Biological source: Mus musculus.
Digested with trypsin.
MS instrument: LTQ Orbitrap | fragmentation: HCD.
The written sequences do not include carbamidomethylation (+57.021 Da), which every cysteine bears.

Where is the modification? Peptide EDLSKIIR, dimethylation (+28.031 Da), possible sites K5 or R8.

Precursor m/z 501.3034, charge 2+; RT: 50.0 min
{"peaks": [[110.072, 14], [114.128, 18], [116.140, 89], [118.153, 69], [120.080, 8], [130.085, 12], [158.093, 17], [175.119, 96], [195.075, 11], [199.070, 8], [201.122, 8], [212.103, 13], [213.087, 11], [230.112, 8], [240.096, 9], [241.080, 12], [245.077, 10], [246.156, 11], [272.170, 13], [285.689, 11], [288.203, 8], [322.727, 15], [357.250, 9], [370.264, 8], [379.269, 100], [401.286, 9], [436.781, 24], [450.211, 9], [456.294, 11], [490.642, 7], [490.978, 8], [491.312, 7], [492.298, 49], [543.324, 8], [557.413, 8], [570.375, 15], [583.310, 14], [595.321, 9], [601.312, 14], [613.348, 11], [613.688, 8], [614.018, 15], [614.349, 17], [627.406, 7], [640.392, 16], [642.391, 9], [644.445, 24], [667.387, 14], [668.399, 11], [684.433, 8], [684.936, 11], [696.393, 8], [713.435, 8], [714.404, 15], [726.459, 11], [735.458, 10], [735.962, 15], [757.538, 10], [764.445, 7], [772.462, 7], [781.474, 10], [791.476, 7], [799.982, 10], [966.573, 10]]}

EDLSK[Dimethyl]IIR, with K5 as the site. The site that agrees with y1 at 175.119, y3 at 401.286 and b6 at 714.404 is K5 and not R8.

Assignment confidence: 90%
Annotation:
158.093	y1-NH3
175.119	y1
201.122	internal LS
245.077	b2
288.203	y2
322.727	y5++
357.250	internal LSK[Dimethyl]
370.264	y6-H2O++
379.269	y6++
401.286	y3
436.781	y7++
492.298	precursor-H2O++
557.413	y4
583.310	b5-H2O
644.445	y5
696.393	b6-H2O
714.404	b6